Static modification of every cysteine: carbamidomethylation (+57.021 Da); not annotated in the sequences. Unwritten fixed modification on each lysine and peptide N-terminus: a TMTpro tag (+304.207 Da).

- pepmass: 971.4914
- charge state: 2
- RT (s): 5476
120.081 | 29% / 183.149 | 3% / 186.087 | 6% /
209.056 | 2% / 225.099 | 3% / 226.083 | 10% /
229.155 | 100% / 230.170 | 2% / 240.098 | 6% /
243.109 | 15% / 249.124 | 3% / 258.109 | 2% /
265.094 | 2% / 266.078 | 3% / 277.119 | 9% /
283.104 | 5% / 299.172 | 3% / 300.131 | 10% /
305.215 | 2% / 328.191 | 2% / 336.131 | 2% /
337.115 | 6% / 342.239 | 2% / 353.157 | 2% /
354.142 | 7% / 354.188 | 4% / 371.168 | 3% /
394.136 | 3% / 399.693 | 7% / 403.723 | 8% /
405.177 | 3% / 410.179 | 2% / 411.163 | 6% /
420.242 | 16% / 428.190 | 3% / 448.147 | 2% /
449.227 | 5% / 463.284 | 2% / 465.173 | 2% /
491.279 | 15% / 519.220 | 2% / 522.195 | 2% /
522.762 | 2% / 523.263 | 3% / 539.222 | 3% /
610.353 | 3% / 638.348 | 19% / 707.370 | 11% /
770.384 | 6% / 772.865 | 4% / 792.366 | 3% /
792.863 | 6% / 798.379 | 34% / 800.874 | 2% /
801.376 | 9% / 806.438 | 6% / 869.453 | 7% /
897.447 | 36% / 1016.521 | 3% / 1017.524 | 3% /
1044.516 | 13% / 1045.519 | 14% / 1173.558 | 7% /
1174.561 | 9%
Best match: DAFCVFEQNQGLPL [99%]
Modifications: only the fixed ones
Elemental formula: C81[13C]7H133N19[15N]2O26S
Theoretical neutral mass: 1940.9627 Da
Cleavages seen: 9 of 13
Organism: Mus musculus
Observed mass: 1940.968 Da
Interpreted peaks: 120.081 imm. F; 186.087 internal QG; 229.155 y2; 240.098 internal EQ-H2O; 243.109 internal QN; 249.124 internal FE-CO; 258.109 internal EQ; 277.119 internal FE; 299.172 internal QGL; 300.131 internal NQG; 305.215 tag ion; 342.239 y3; 371.168 internal QNQ; 405.177 internal FEQ; 420.242 b1; 428.190 internal QNQG; 463.284 a2; 491.279 b2; 519.220 internal FEQN; 610.353 a3; 638.348 b3; 770.384 a4; 798.379 b4; 869.453 a5; 897.447 b5; 1016.521 a6; 1017.524 a6 M+1; 1044.516 b6; 1045.519 b6 M+1; 1173.558 b7; 1174.561 b7 M+1

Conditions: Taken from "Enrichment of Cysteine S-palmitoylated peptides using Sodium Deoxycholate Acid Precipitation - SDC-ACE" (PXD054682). The study covers Acyrthosiphon pisum and Mus musculus. Recorded for this sample: material: tissue membrane protein fraction (pooled TMT mix of six tissues); tmt channels: kidney, heart, brain, liver, brown adipose tissue, white adipose tissue (2 replicates each), tissue mixture; extract: SDC-ACE enriched de-palmitoylated peptides; method: TMTpro labelling, high pH RP fractionation, Orbitrap Exploris 480, HCD; fraction: high pH fraction 04. Proteins were cut into peptides with trypsin. Fragmentation = HCD.